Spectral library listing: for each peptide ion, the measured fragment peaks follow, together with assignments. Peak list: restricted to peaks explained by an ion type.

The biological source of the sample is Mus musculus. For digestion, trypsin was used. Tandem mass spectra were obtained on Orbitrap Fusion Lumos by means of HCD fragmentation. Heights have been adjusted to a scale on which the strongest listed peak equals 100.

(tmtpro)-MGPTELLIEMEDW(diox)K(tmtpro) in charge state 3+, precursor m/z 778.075
102.055 <12> <imm E>
199.180 <11> <LL-CO internal>
227.176 <10> <LL internal>
305.215 <11> <whole tag>
436.255 <13> <b(1)>
451.321 <42> <y(1)>
493.277 <13> <b(2)>
669.390 <13> <y(2)>
673.368 <15> <b(4)-H2O>
691.378 <9> <b(4)>
784.417 <29> <y(3)>
820.419 <100> <b(5)>
913.458 <19> <y(4)>
933.504 <66> <b(6)>
1044.499 <15> <y(5)>
1046.587 <26> <b(7)>
1173.545 <13> <y(6)>
Match probability: 0.90

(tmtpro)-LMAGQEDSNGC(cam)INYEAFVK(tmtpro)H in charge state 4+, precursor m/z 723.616
102.055 <8> <imm E>
156.077 <22> <y(1)>
186.087 <20> <GQ internal>
305.215 <21> <whole tag>
390.303 <9> <a(1)>
417.763 <9> <y(4)^2>
418.298 <57> <b(1)>
453.280 <9> <y(5)^2>
549.339 <100> <b(2)>
588.379 <47> <y(2)>
620.376 <88> <b(3)>
656.354 <26> <y(8)^2>
677.398 <44> <b(4)>
679.447 <9> <FVK(tmtpro) internal>
687.447 <19> <y(3)>
712.897 <14> <y(9)^2>
805.456 <38> <b(5)>
821.425 <11> <y(11)^2>
834.517 <19> <y(4)>
905.554 <24> <y(5)>
934.496 <10> <b(6)>
1034.595 <16> <y(6)>
1197.655 <9> <y(7)>
1311.703 <11> <y(8)>
Match probability: 0.99

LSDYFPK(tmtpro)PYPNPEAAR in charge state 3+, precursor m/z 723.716
120.081 <10> <imm F>
136.076 <27> <imm Y>
173.129 <6> <a(2)>
175.119 <12> <y(1)>
201.124 <7> <b(2)>
212.103 <10> <PN internal>
233.129 <14> <PY-CO internal>
251.103 <14> <DY-CO internal>
261.124 <7> <PY internal>
279.098 <8> <DY internal>
283.144 <11> <YF-CO internal>
298.140 <22> <b(3)-H2O>
305.215 <22> <whole tag>
311.139 <6> <YF internal>
316.151 <30> <b(3)>
317.193 <10> <y(3)>
366.130 <17> <SDY internal>
502.369 <12> <PK(tmtpro)-CO internal>
530.363 <40> <PK(tmtpro) internal>
543.290 <22> <y(5)>
677.432 <12> <FPK(tmtpro) internal>
754.386 <56> <y(7)>
772.433 <64> <y(11)^2>
772.934 <73> <y(11)^2 iso1>
790.482 <6> <PK(tmtpro)PY internal>
845.967 <7> <y(12)^2>
846.467 <12> <y(12)^2 iso1>
917.449 <6> <y(8)>
1014.502 <100> <y(9)>
Match probability: 0.99